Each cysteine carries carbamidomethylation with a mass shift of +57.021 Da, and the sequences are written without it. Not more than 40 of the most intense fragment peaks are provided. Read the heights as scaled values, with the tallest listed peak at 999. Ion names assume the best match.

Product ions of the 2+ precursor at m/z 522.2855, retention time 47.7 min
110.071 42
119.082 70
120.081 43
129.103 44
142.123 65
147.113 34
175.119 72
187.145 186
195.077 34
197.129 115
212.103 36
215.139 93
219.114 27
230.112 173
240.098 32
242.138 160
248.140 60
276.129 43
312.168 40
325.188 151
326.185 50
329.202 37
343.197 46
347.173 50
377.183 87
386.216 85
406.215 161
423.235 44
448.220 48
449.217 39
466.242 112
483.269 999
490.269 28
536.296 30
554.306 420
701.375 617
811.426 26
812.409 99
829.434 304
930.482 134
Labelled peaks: 175.12 y1+ +R; 386.22 y4+ +GPG; 483.27 y5+ +P; 242.14 y5++; 554.31 y6+ +A; 701.38 y7+ +F; 829.43 y8+ +Q; 930.48 y9+ +T; 215.14 b2+ +IT; 343.20 b3+ +Q; 490.27 b4+ +F; 312.17 y3-NH3+; 466.24 y5-NH3+; 812.41 y8-NH3+; 197.13 b2-H2O+; 325.19 b3-H2O+; 187.15 a2+; 212.10 int. GPG; 219.11 int. FA; 230.11 int. TQ; 347.17 int. QFA; 377.18 int. TQF; 448.22 int. TQFA; 120.08 imm(F)
Best match: ITQFAPGPGR - 99%
Modified residues: none
Molecular formula: C47H74N14O13
Precursor mass error: +0.4 ppm
Share of listed intensity explained: 84%
Protein: Glucosamine-6-phosphate isomerase (101746460, A0A8R2AKN6)
Position in protein: 24-33
Measured neutral mass: 1042.556 Da
Stretches of unproven order: G7-G9

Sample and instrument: This one is from Bombyx mori. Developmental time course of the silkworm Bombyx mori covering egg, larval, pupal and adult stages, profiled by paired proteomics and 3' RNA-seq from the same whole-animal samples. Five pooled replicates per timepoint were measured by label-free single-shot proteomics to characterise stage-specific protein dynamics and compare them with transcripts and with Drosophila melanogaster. Protease for the digest: trypsin. Run on Orbitrap Exploris 480, fragmented with HCD.